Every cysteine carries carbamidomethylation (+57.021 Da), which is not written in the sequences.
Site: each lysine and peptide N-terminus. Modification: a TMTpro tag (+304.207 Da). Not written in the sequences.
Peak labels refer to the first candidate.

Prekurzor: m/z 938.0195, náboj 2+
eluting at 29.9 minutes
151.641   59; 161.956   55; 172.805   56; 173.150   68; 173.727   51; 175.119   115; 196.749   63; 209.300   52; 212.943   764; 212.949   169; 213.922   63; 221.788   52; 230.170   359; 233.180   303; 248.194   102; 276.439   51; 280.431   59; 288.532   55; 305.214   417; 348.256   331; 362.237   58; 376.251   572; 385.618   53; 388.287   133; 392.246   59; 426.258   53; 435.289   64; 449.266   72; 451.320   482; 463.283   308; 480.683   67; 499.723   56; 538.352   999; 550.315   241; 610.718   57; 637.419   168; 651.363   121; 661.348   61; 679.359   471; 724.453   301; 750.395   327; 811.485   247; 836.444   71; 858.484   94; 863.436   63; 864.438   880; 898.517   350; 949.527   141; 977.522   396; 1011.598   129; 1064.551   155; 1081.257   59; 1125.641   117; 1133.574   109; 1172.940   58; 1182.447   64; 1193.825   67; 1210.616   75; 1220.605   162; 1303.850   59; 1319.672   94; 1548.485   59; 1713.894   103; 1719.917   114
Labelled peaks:
451.320  y1
538.352  y2
637.419  y3
724.453  y4
811.485  y5
898.517  y6
1011.598  y7
1125.641  y8
376.251  b1
463.283  b2
550.315  b3
679.359  b4
750.395  b5
864.438  b6
977.522  b7
1064.551  b8
661.348  b4-H2O
1133.574  b9-H2O
1220.605  b10-H2O
1319.672  b11-H2O
348.256  a1
435.289  a2
651.363  a4
836.444  a6
949.527  a7
305.214  tag ion
Putative peptide: ASSEANISSSVSK
Assignment confidence: 0.99
Calculated mass: 1874.0242 Da
Error: +0.1 ppm
Cleavages seen: 12 of 12
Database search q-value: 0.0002
Protein match: CDKN2A-interacting protein (Cdkn2aip, Q5U2X0)
Species: Rattus norvegicus
Residues whose order the peaks leave open: none

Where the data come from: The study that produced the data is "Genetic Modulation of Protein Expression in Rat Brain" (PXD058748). The sample was obtained from Rattus norvegicus. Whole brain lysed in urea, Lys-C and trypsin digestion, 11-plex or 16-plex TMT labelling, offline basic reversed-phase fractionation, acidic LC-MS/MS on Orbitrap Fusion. The sample: material: whole brain. The peptides result from digestion with trypsin. The instrument in this experiment was Orbitrap Fusion; ions were fragmented by HCD.